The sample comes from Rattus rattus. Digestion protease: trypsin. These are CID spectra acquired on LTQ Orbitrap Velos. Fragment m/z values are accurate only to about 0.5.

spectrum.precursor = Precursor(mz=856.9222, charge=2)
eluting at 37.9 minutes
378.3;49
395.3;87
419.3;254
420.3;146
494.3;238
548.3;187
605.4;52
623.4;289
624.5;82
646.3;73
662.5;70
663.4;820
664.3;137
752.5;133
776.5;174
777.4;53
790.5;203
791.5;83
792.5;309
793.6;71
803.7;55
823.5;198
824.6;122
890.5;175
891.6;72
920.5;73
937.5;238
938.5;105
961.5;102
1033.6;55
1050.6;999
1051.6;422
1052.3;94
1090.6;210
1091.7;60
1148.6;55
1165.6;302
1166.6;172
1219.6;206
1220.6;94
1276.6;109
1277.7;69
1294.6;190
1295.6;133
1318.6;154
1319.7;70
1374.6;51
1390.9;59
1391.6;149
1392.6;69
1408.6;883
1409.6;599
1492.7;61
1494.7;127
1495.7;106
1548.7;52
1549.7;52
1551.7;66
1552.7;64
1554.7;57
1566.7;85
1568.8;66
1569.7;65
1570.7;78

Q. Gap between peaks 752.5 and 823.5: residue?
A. Observed 71.0, residue mass 71.0, matched to alanine (A).

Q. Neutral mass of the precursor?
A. Taking the proton mass 1.00728 off the m/z and then multiplying by 2 gives 1711.830 Da.

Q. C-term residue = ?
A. Arginine, written R.

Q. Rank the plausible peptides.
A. [iTRAQ8plex]-NEDLNAEEVYGR
Confidence in the match: 99%

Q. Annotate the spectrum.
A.
y9 1050.6
b3 663.4
y9 isotope 1051.6
y10 1165.6
y5 623.4
b1 419.3
y4 494.3
y8 937.5
b7 1090.6
b8 1219.6
y7 823.5
y11 1294.6
b2 548.3
b5 890.5
b4 776.5
y10 isotope 1166.6
b9 1318.6
b3 isotope 664.3
y11 isotope 1295.6
y6 752.5
y7 isotope 824.6
y11-H2O 1276.6
y8 isotope 938.5
b6 961.5
b8 isotope 1220.6
y3 395.3
y5 isotope 624.5
b3-NH3 646.3
y8-NH3 920.5
b5 isotope 891.6
b9 isotope 1319.7
b7 isotope 1091.7
y10-NH3 1148.6
y9-NH3 1033.6
b4 isotope 777.4
y5-H2O 605.4
y3-NH3 378.3

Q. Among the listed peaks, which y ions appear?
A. y3, y4, y5, y6, y7, y8, y9, y10 and y11.

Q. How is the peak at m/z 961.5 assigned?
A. The identity of the m/z 961.5 peak is b6: the first 6 residues (NEDLNA), charge 1+.

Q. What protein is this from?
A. Lanosterol 14-alpha demethylase (Cyp51a1, Q64654, Rattus norvegicus), residues 122 to 133.

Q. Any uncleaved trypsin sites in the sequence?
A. No site was missed.